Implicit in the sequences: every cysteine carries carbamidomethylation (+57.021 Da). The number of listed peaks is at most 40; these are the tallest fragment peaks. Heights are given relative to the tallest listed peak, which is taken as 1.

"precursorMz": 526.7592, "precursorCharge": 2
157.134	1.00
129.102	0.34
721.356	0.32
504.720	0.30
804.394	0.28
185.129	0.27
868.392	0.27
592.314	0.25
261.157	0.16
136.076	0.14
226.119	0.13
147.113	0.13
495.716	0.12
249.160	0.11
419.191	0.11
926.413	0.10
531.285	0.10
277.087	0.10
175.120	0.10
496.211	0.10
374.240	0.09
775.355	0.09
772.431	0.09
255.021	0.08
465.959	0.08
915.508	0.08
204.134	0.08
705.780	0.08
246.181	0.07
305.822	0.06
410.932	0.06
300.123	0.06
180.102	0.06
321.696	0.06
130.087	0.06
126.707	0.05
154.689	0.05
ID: AIM(ox)ESMLNK, 99%
Mods: oxidation on M3
Elemental formula: C43H77N11O15S2
Share of listed intensity explained: 58%
Backbone bonds with an ion: 6 of 8
Protein: Serine/threonine-protein kinase Nek11 (NEK11, Q8NG66)
Position in protein: 262-270
Protein's organism: Homo sapiens
Neutral mass: 1051.504 Da
Fragment assignments:
129.10	y1-H2O
130.09	y1-NH3
147.11	y1
157.13	a2
185.13	b2
261.16	y2
277.09	int. M(ox)E
374.24	y3
592.31	y5
721.36	y6
804.39	y7-CH4SO
868.39	y7

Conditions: Organism of origin: Homo sapiens. MS/MS fragmentation: HCD.